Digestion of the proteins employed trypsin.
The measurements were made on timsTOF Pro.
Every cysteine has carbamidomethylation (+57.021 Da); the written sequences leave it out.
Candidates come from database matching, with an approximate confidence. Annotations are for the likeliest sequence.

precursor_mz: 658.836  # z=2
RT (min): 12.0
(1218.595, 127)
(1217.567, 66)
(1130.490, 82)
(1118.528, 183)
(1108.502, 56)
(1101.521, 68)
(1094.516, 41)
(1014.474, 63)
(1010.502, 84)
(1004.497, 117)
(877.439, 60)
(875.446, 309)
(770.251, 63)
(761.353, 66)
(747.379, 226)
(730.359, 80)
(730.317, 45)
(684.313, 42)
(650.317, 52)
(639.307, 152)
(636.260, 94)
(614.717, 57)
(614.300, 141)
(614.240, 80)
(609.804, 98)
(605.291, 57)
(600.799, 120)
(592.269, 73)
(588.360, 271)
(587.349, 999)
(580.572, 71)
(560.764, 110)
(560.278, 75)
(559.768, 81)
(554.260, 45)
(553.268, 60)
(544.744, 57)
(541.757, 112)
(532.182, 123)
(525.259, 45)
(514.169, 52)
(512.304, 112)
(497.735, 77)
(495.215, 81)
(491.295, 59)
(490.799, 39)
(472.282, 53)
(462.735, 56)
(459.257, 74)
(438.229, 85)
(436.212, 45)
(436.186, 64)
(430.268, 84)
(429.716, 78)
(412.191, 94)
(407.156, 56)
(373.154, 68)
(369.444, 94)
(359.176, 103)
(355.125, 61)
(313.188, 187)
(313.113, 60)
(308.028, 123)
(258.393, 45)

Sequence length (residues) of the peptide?
Its length is 11 residues.

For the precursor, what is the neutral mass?
With 1.00728 as the proton mass, (m/z − 1.00728) × 2 = 1315.657 Da.

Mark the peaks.
587.349 y5, 747.379 y6 +C, 875.446 y7 +Q, 438.229 y7²⁺, 1004.497 y8 +E, 1118.528 y9 +N, 559.768 y9²⁺, 313.188 b3 +VVN, 730.317 b6 +EQC, 472.282 y4-H2O, 730.359 y6-NH3, 429.716 y7-NH3²⁺, 1101.521 y9-NH3, 600.799 y10-NH3²⁺, 553.268 b5-NH3, 650.317 p-NH3²⁺, 532.182 int(NEQC)

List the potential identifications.
  VVNEQCPTITR: high

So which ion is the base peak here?
m/z 587.349, ion y5, the last 5 residues (PTITR), charge 1+.

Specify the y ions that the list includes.
y5, y6, y7, y8 and y9.

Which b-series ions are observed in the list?
b3 and b6.